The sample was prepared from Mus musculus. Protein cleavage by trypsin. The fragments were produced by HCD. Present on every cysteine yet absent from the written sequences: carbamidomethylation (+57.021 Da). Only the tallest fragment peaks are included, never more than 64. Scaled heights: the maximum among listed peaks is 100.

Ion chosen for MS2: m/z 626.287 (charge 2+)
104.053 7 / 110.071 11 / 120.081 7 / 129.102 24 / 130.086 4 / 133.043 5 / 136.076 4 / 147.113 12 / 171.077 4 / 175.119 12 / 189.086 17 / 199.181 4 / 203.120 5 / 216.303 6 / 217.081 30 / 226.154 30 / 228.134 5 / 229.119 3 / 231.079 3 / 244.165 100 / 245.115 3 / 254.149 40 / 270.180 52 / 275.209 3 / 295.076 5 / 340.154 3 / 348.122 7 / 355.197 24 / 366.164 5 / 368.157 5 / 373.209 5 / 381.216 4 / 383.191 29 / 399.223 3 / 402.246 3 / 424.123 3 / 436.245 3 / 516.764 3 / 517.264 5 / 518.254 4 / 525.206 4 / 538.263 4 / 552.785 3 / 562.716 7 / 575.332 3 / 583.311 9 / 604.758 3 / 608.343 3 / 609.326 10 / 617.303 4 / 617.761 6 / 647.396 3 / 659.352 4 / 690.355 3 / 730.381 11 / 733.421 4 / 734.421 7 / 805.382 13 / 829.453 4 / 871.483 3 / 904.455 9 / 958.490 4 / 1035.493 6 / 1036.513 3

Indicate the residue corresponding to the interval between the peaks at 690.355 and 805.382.
The step is 115.027; aspartate (D) has residue mass 115.027 and matches it.

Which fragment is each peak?
147.11,y1
275.21,y2
575.33,y4
690.36,y5
805.38,y6
904.46,y7
1035.49,y8
518.25,y8++
217.08,b2
348.12,b3
129.10,y1-H2O
130.09,y1-NH3
189.09,a2
104.05,immonium M

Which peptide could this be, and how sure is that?
SEMVDDNWKK
Est. probability: 99%

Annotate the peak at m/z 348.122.
The peak at m/z 348.122 is b3: the first 3 residues (SEM), charge 1+.

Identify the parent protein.
Glutamyl aminopeptidase (Enpep, P16406), residues 256 to 265.

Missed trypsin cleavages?
1 left uncut: after K9.

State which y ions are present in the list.
y1, y2, y4, y5, y6, y7 and y8.